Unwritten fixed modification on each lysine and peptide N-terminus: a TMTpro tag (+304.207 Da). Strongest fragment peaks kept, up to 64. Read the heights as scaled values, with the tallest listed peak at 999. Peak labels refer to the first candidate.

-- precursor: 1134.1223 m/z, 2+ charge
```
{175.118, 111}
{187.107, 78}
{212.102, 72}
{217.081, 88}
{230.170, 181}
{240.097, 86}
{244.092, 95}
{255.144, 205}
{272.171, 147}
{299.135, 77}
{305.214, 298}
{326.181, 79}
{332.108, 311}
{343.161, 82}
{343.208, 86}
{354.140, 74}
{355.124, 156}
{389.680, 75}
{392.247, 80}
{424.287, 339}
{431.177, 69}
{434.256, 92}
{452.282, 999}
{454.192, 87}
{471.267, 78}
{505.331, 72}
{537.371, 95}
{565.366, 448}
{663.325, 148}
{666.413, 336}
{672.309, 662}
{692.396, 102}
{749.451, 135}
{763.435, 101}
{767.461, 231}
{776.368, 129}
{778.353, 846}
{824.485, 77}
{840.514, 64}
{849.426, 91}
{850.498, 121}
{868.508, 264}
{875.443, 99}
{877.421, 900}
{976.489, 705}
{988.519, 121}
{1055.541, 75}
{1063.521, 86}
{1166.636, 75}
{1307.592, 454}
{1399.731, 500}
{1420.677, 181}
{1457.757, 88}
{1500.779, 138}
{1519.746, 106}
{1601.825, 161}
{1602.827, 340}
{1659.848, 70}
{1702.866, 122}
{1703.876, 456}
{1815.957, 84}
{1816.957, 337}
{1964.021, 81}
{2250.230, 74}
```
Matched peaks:
175.118 y_1
272.171 y_2
343.208 y_3
471.267 y_4
776.368 y_6
875.443 y_7
988.519 y_8
1399.731 y_12
1500.779 y_13
1601.825 y_14
1702.866 y_15
1815.957 y_16
452.282 b_1
565.366 b_2
666.413 b_3
767.461 b_4
868.508 b_5
1166.636 b_8
255.144 y_2-NH3
326.181 y_3-NH3
672.309 y_5-NH3
749.451 b_4-H2O
850.498 b_5-H2O
424.287 a_1
537.371 a_2
840.514 a_5
187.107 int VS
212.102 int PN
299.135 int PNS
305.214 intact tag
Proposed peptide: FLTTTPNSLLVSW[+31.9898]QAPR
Match confidence: high, 90%
Also possible: n/a
Modifications: dioxidation on W13 | Molecular formula: C97[13C]7H164N24[15N]2O30 | Error: +0.8 ppm | Intensity explained: 48% | Bond coverage: 13 of 16 | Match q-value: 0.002 | From protein: Fibronectin (Fn1, P11276) | Protein positions: 2001-2017 | Protein's organism: Mus musculus | Precursor neutral mass: 2266.230 Da

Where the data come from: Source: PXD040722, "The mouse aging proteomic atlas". Sample organism: Mus musculus. Recorded for this sample: strain: C57BL/6J; genotype: wild type; mixed in run: ages 6, 15, 24 and 30 months. The enzyme used for digestion was trypsin. Note that the instrument was Orbitrap Fusion Lumos.